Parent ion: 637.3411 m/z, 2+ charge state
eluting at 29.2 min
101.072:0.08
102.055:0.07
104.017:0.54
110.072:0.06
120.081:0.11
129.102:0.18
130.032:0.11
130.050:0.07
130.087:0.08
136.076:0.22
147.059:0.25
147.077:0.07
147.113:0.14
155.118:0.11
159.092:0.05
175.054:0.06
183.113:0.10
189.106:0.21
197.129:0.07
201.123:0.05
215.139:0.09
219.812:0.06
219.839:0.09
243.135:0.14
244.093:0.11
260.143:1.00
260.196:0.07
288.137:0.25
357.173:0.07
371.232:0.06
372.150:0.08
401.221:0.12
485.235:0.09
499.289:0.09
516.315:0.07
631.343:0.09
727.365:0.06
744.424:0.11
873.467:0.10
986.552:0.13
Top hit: C[+71.0371]LLELDQQIK
Match probability: 75%
Neutral mass: 1272.668 Da
Peak identities:
260.14,a2
288.14,b2
147.06,a1
129.10,y1-H2O
147.11,y1
243.14,internal-LE
986.55,y8
401.22,b3
244.09,internal-DQ
744.42,y6
873.47,y7
485.24,internal-LDQQ
631.34,y5
499.29,y4-NH3
215.14,internal-LE-CO
130.09,y1-NH3
101.07,imm(Q)
372.15,internal-DQQ
102.06,imm(E)
516.32,y4
260.20,y2
371.23,y3-NH3

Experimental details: Enzymatic digestion was performed using trypsin. Instrument: Q Exactive HF; fragmentation: HCD.